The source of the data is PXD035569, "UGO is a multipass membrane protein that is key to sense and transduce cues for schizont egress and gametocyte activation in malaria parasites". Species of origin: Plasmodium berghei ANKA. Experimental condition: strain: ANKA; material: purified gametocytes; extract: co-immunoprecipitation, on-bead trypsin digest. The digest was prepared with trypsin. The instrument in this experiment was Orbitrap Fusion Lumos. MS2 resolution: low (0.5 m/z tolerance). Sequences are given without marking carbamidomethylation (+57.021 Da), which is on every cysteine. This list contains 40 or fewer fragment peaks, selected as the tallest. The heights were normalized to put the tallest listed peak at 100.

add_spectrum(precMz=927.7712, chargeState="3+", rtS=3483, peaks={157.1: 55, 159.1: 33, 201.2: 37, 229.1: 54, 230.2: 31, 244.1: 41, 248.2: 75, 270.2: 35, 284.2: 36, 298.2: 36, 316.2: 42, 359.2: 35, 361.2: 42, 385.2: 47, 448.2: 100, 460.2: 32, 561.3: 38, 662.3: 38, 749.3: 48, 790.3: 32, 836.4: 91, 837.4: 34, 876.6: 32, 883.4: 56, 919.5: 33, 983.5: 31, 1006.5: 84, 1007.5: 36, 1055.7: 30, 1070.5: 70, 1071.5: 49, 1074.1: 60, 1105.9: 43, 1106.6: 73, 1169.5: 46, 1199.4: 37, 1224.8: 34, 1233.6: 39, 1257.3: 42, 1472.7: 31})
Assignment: GVLDSVTDQDSKDSTYSM[Oxidation]SSTLSLTK [99%]
PTMs: oxidation on M18
Calculated monoisotopic mass: 2780.2910 Da
Error: +0.3 ppm
Share of listed intensity explained: 51%
Bond coverage: 16 of 25
Cleavage: one end was not made by the enzyme
Explained peaks: b2+ at 157.1 | y2+ at 248.2 | b3+ at 270.2 | y3+ at 361.2 | b4+ at 385.2 | y4+ at 448.2 | y5+ at 561.3 | y6+ at 662.3 | y7+ at 749.3 | y8+ at 836.4 | y8+ 13C at 837.4 | y16++ at 876.6 | y9+ at 983.5 | y19++ at 1055.7 | y10+ at 1070.5 | y10+ 13C at 1071.5 | y20++ at 1105.9 | y22++ at 1199.4 | y11+ at 1233.6